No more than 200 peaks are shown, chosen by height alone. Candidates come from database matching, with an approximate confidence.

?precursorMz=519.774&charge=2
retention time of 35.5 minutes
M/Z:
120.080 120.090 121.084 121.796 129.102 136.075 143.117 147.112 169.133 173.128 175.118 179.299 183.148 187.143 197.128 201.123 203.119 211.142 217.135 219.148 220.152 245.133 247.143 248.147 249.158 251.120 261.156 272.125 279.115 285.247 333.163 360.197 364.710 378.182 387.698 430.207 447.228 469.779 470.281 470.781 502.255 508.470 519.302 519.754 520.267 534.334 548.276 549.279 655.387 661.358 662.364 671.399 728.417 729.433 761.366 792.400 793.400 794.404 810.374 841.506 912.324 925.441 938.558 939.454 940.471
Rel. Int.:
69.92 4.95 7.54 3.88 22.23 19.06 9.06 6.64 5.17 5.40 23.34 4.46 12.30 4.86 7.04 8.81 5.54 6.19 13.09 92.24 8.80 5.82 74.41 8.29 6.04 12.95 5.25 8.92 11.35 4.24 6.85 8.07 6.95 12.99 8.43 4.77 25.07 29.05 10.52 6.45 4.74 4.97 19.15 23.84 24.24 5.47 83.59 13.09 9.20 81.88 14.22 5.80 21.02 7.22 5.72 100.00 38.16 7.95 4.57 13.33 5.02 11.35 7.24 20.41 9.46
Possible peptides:
* VFMLTSANR (prob. 0.99)
Modifications: none
Calculated monoisotopic mass: 1037.5328 Da
Cleavages seen: 6 of 8
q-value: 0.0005
From protein: Protein hsr-9 (hsr-9, Q7JKP6)
Location: 932-940
Species: Caenorhabditis elegans
Precursor neutral mass: 1037.533 Da
Residues the ladder does not order: V1-F2, A7-N8
Peaks accounted for: 175.12 y1; 360.20 y3; 447.23 y4; 548.28 y5; 661.36 y6; 792.40 y7; 247.14 b2; 378.18 b3; 387.70 y7-H2O++; 219.15 a2; 217.14 internal-ML-CO; 245.13 internal-ML; 251.12 internal-FM-CO; 279.12 internal-FM; 120.08 imm(F); 121.08 imm(F) M+1; 220.15 a2 M+1; 248.15 b2 M+1; 549.28 y5 M+1; 662.36 y6 M+1; 793.40 y7 M+1; 794.40 y7 M+2

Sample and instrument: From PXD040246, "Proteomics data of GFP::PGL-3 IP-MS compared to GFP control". The sample was prepared from Caenorhabditis elegans. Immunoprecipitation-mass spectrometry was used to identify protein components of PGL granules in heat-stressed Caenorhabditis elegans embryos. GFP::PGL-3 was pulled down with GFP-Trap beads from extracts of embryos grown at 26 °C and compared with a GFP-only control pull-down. Sample details: material: embryos; treatment: heat stress (26 °C); extract: GFP-Trap immunoprecipitation. Proteins were proteolysed with trypsin. For these measurements the instrument was Orbitrap Exploris 480 and fragmentation was done by HCD.